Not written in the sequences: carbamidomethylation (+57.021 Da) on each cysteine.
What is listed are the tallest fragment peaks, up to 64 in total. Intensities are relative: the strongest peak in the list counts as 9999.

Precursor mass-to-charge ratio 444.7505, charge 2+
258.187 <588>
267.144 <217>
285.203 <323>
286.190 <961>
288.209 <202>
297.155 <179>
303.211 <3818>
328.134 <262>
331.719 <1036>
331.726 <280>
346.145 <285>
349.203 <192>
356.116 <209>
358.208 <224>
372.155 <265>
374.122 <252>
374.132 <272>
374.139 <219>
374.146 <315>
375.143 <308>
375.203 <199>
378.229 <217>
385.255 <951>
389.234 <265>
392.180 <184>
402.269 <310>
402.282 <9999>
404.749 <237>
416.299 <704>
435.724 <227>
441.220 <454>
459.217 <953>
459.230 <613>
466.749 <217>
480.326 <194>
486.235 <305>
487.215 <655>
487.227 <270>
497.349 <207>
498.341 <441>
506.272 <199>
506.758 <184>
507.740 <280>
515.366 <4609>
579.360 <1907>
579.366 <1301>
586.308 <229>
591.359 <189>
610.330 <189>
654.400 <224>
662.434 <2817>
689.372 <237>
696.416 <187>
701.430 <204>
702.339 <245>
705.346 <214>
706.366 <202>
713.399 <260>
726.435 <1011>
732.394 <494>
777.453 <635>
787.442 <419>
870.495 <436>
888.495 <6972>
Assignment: [Gln->pyro-Glu]-QDFLVKR, probability 0.70
Measured neutral mass: 887.486 Da
Peak assignments:
258.187 <588> [y4++]
267.144 <217> [?]
285.203 <323> [y2-H2O]
286.190 <961> [y2-NH3]
288.209 <202> [?]
297.155 <179> [?]
303.211 <3818> [y2]
328.134 <262> [?]
331.719 <1036> [y5++]
331.726 <280> [?]
346.145 <285> [a3]
349.203 <192> [?]
356.116 <209> [?]
358.208 <224> [?]
372.155 <265> [?]
374.122 <252> [?]
374.132 <272> [b3]
374.139 <219> [?]
374.146 <315> [?]
375.143 <308> [?]
375.203 <199> [?]
378.229 <217> [?]
385.255 <951> [y3-NH3]
389.234 <265> [y6++]
392.180 <184> [?]
402.269 <310> [?]
402.282 <9999> [y3]
404.749 <237> [?]
416.299 <704> [?]
435.724 <227> [?]
441.220 <454> [?]
459.217 <953> [?]
459.230 <613> [?]
466.749 <217> [?]
480.326 <194> [?]
486.235 <305> [?]
487.215 <655> [b4]
487.227 <270> [?]
497.349 <207> [?]
498.341 <441> [y4-NH3]
506.272 <199> [?]
506.758 <184> [?]
507.740 <280> [?]
515.366 <4609> [y4]
579.360 <1907> [?]
579.366 <1301> [?]
586.308 <229> [?]
591.359 <189> [?]
610.330 <189> [?]
654.400 <224> [?]
662.434 <2817> [y5]
689.372 <237> [?]
696.416 <187> [?]
701.430 <204> [?]
702.339 <245> [?]
705.346 <214> [?]
706.366 <202> [?]
713.399 <260> [?]
726.435 <1011> [?]
732.394 <494> [?]
777.453 <635> [y6]
787.442 <419> [?]
870.495 <436> [?]
888.495 <6972> [precursor]

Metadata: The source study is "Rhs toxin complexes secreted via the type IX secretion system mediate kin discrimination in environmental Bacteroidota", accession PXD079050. Source species: Chryseobacterium nematophagum. Proteins were proteolysed with trypsin. Instrument for these spectra: timsTOF HT.